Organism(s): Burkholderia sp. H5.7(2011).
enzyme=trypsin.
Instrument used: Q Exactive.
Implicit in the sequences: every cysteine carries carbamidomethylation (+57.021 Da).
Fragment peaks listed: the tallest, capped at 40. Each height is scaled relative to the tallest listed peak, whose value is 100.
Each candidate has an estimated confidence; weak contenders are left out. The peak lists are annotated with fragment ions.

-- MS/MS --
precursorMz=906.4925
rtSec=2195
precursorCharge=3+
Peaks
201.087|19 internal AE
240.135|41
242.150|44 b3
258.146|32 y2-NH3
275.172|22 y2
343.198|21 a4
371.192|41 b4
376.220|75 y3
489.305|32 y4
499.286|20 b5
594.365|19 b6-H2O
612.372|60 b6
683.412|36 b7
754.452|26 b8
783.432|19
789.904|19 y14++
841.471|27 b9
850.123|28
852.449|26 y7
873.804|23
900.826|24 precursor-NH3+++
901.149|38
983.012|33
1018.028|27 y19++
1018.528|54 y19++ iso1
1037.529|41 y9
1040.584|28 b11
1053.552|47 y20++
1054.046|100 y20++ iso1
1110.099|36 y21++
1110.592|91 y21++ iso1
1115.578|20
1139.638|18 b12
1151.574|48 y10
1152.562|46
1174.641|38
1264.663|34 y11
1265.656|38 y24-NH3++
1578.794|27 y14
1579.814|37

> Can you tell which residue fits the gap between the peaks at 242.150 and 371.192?
Difference 129.042, in line with glutamate (E) (residue mass 129.043).

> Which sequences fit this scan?
VAAEKLAASQAVGEKLNGQSFEITQK, 99%